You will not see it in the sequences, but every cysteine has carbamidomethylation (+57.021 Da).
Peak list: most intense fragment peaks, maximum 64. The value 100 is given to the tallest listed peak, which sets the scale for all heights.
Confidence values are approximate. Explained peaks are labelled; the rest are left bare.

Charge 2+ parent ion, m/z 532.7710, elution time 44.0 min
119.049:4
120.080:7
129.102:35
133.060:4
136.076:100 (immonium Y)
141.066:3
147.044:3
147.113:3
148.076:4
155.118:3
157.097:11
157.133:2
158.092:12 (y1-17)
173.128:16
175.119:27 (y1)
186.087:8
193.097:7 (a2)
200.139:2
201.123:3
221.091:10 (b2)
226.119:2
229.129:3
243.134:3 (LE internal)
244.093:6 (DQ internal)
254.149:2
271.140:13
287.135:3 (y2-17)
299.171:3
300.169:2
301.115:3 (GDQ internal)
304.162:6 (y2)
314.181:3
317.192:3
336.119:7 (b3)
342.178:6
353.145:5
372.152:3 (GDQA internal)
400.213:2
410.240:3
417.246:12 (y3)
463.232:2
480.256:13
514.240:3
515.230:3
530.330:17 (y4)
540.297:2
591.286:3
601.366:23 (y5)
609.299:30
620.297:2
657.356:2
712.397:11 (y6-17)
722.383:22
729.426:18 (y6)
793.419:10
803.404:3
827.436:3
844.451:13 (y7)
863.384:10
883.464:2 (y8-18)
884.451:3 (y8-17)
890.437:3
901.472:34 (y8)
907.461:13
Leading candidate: YGDQALLER - confident
Mass error: -2.2 ppm
Explained intensity: 53%
Bond coverage: 8 of 8
Neutral mass: 1063.527 Da
Residues the ladder does not order: none
Likely co-fragmented peptide: GVNAIEYAAR, charge 2, m/z 532.28; its peaks: b2 (157.097); b3 (271.140); y3 (317.192); b4 (342.178); y4 (480.256); y5 (609.299); y6 (722.383); y7 (793.419); y8 (907.461)

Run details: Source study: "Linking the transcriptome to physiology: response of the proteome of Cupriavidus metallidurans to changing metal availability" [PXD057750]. Organism of origin: Cupriavidus metallidurans CH34. Recorded for this sample: medium: Tris-buffered mineral salt medium with sodium gluconate. Digestion enzyme: trypsin. Recorded with HCD fragmentation (instrument: Orbitrap Exploris 480).